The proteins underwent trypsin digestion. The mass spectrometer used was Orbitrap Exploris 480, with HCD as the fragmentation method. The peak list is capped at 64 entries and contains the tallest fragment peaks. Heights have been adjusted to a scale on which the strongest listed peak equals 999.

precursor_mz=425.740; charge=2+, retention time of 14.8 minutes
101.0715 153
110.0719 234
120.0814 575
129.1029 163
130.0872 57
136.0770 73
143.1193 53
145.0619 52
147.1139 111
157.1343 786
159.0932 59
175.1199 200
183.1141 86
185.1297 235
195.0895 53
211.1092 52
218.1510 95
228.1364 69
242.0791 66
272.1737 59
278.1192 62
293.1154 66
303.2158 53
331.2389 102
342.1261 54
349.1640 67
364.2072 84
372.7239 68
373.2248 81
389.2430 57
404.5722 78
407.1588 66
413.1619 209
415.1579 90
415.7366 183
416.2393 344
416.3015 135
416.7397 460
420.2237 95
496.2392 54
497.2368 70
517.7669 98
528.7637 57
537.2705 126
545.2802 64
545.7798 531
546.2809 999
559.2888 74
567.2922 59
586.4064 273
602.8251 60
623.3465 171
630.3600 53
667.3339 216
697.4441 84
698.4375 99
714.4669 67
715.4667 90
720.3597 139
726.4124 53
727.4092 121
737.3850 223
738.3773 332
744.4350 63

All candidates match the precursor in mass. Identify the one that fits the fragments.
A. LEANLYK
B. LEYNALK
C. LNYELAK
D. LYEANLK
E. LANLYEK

Candidate C: LNYELAK. Matched b and y ions by option: 2 for A, 3 for B, 6 for C, 2 for D and 3 for E.

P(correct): 0.95
Annotated peaks: 129.1029 is y1-H2O, 130.0872 is y1-NH3, 136.0770 is imm(Y), 147.1139 is y1, 211.1092 is b2-NH3, 218.1510 is y2, 228.1364 is b2, 331.2389 is y3, 416.7397 is precursor-H2O(2+), 623.3465 is y5, 720.3597 is y6-NH3, 737.3850 is y6
Probably co-isolated: HGM[Oxidation]AFQGLLKR (3+), giving 175.1199 is y1, 195.0895 is b2, 303.2158 is y2, 342.1261 is b3, 413.1619 is b4, 416.3015 is y3, 586.4064 is y5, 714.4669 is y6